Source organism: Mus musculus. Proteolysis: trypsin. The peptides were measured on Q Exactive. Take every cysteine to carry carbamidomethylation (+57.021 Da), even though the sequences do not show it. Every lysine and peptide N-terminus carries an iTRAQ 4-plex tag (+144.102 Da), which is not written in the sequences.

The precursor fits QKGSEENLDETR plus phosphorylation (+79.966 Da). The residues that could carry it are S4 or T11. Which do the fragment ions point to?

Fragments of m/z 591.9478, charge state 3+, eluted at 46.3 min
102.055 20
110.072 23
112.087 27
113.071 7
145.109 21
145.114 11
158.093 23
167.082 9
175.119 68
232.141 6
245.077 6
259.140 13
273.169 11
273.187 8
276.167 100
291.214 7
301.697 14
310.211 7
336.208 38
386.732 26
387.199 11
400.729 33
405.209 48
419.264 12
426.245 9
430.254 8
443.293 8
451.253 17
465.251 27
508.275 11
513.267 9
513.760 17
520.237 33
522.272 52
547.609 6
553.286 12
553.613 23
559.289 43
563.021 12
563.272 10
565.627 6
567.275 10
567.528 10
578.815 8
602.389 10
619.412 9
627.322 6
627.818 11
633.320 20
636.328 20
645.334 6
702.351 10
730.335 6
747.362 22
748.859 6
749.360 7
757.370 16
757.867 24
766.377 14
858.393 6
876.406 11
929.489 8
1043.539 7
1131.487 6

Position of the modification: S4. Written out: QKGS(ph)EENLDETR. What is seen for y2 at 276.167, y3 at 405.209 and y4 at 520.237 fits S4 and does not fit T11.

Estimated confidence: very high
Peaks accounted for: 175.12: y1 | 276.17: y2 | 405.21: y3 | 520.24: y4 | 633.32: y5 | 747.36: y6 | 876.41: y7 | 273.17: b1 | 273.19: b2++ | 602.39: b3 | 301.70: b3++ | 158.09: y1-NH3 | 259.14: y2-NH3 | 387.20: y3-H2O | 730.34: y6-NH3 | 858.39: y7-H2O | 1131.49: y10-H3PO4 | 702.35: y11-H3PO4++ | 336.21: b4-H3PO4++ | 400.73: b5-H3PO4++ | 929.49: b6-H3PO4 | 465.25: b6-H3PO4++ | 1043.54: b7-H3PO4 | 522.27: b7-H3PO4++ | 578.82: b8-H3PO4++ | 636.33: b9-H3PO4++ | 559.29: parent-H3PO4+++ | 245.08: internal DE | 102.06: Imm-E | 112.09: Imm-R-NH3 | 145.11: whole tag